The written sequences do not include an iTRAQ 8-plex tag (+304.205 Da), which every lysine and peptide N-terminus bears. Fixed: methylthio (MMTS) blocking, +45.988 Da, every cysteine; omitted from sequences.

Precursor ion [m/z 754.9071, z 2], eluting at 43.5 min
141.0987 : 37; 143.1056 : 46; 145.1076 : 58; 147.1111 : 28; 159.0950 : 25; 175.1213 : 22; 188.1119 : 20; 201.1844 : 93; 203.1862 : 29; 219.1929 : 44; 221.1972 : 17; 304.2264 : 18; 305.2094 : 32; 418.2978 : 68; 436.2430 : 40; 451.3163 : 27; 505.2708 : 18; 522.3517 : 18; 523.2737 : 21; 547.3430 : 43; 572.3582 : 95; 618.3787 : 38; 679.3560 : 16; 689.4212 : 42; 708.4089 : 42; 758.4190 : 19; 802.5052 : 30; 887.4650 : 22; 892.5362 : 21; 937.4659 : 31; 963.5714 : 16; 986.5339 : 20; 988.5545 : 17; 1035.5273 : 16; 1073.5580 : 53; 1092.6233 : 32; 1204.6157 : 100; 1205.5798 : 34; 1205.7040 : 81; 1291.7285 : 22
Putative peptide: MSVEADINGLR
Probability correct: 99%
Modified residues: only the fixed ones; Error: +1.7 ppm; Share of listed intensity explained: 19%; Order not fixed by the main ion series: A5-D6, I7-L10
Peak assignments: 572.3582 (y5), 1073.5580 (y10), 937.4659 (b6), 175.1213 (y1), 887.4650 (y8), 986.5339 (y9), 758.4190 (y7), 505.2708 (b2-H2O)

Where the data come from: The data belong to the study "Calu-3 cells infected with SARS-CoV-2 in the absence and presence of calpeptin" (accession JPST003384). The material is from Homo sapiens. Experimental condition: strain: Calu-3; material: cells. Proteins were cut into peptides with trypsin. The experiment used TripleTOF 5600 as its mass spectrometer.